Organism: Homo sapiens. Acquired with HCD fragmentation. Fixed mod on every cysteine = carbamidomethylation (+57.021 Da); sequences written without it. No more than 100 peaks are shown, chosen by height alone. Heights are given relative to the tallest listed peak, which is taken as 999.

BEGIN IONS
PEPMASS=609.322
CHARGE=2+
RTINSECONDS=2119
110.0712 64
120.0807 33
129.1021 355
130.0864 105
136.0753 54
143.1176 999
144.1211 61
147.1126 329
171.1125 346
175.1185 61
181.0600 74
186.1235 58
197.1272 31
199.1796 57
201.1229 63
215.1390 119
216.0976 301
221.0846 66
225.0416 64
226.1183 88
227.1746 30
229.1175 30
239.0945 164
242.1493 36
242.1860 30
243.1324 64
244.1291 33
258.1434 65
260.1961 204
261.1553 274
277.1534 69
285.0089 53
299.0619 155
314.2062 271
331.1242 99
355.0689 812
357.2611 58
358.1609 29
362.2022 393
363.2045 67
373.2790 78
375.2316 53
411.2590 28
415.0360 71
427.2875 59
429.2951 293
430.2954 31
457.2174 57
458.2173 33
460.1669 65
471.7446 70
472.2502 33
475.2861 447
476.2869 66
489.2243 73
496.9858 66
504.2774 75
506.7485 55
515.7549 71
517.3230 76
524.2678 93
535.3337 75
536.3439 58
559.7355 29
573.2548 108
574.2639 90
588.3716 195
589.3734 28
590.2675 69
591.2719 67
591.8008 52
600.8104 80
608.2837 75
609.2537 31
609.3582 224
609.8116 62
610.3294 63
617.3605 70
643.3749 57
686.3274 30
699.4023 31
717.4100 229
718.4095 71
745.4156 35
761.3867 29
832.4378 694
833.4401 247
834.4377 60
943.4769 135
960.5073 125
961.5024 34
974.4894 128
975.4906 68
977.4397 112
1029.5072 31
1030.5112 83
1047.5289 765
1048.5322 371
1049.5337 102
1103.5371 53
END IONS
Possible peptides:
#1 GISQDEILTNK (prob. 99%)
Modified residues: none | Chemical formula: C51H88N14O20 | Neutral mass: 1216.629 Da
Labelled peaks: 143.1176 is a2, 1047.5289 is y9, 832.4378 is y7, 475.2861 is y4, 362.2022 is y3, 1048.5322 is y9 iso1, 129.1021 is y1-18, 171.1125 is b2, 147.1126 is y1, 216.0976 is int(SQ), 261.1553 is y2, 833.4401 is y7 iso1, 717.4100 is y6, 588.3716 is y5, 943.4769 is y8-17, 215.1390 is int(LT), 130.0864 is y1-17, 1049.5337 is y9 iso2, 331.1242 is int(SQD), 524.2678 is y9^2+, 1030.5112 is y9-17, 600.8104 is prec-17^2+, 515.7549 is y9-17^2+, 718.4095 is y6 iso1, 471.7446 is y8-18^2+, 363.2045 is y3 iso1, 476.2869 is y4 iso1, 460.1669 is int(SQDE), 258.1434 is b3, 243.1324 is int(EI), 201.1229 is int(IS), 144.1211 is a2 iso1, 834.4377 is y7 iso2, 199.1796 is int(IL-28), 244.1291 is y2-17, 472.2502 is y8-18^2+ iso1, 699.4023 is y6-18, 197.1272 is int(LT-18), 227.1746 is int(IL), 358.1609 is int(DEI), 589.3734 is y5 iso1